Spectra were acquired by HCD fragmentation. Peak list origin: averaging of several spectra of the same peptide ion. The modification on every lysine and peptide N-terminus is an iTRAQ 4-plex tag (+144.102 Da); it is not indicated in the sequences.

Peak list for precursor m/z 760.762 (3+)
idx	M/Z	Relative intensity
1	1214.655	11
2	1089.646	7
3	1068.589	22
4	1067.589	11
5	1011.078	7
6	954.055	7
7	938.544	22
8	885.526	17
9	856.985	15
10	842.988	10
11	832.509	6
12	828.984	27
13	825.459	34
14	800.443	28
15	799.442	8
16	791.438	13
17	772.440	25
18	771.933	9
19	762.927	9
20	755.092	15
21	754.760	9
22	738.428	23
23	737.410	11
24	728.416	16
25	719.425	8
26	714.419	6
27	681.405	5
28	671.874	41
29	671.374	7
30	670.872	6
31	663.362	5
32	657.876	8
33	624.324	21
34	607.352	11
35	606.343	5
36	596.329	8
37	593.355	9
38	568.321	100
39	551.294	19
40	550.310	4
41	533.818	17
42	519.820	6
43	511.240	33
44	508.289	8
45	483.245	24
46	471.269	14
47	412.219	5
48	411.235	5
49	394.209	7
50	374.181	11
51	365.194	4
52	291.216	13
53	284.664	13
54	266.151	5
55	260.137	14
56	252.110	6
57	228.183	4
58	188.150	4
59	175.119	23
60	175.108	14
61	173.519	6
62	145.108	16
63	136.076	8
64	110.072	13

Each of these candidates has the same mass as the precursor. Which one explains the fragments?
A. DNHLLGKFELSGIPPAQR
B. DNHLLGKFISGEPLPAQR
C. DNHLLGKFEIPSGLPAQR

Option A. Matched b and y ions per candidate: 26 for A, 18 for B and 20 for C.

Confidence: 99%
Explained peaks:
* 175.119 = y1
* 471.269 = y4
* 568.321 = y5
* 284.664 = y5^2
* 681.405 = y6
* 738.428 = y7
* 825.459 = y8
* 938.544 = y9
* 1067.589 = y10
* 1214.655 = y11
* 772.440 = y13^2
* 828.984 = y14^2
* 885.526 = y15^2
* 1011.078 = y17^2
* 260.137 = b1
* 374.181 = b2
* 511.240 = b3
* 624.324 = b4
* 737.410 = b5
* 533.818 = b7^2
* 607.352 = b8^2
* 671.874 = b9^2
* 728.416 = b10^2
* 771.933 = b11^2
* 800.443 = b12^2
* 856.985 = b13^2
* 551.294 = y5-NH3
* 663.362 = b9-NH3^2
* 762.927 = b11-H2O^2
* 791.438 = b12-H2O^2
* 483.245 = a3
* 596.329 = a4
* 754.760 = precursor-H2O^3
* 755.092 = precursor-NH3^3
* 252.110 = int. NH
* 266.151 = int. PPA
* 365.194 = int. NHL
* 394.209 = int. PPAQ
* 606.343 = int. GKFE
* 110.072 = imm H
* 145.108 = tag ion